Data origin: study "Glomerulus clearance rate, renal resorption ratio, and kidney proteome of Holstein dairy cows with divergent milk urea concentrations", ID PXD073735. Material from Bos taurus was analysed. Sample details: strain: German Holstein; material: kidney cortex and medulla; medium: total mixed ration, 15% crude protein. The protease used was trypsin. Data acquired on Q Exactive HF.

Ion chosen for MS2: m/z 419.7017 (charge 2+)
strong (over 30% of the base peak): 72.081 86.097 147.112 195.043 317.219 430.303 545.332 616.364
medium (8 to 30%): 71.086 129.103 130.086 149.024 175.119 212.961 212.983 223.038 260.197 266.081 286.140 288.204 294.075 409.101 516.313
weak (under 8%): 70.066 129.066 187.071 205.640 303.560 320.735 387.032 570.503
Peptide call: C(triox)AADLGLK
Confidence in the match: probable
Modifications: trioxidation on C1 | Formula: C33H59N9O14S | Mass error: -1.6 ppm | Explained intensity: 68% | Neutral mass: 837.389 Da | Residues whose order the peaks leave open: C1-A2
Fragment ions: 147.112 (y(1)); 260.197 (y(2)); 317.219 (y(3)); 430.303 (y(4)); 545.332 (y(5)); 616.364 (y(6)); 223.038 (b(2)); 294.075 (b(3)); 409.101 (b(4)); 129.103 (y(1)-H2O); 130.086 (y(1)-NH3); 195.043 (a(2)); 266.081 (a(3)); 187.071 (int. AD); 286.140 (int. DLG); 86.097 (imm L/I)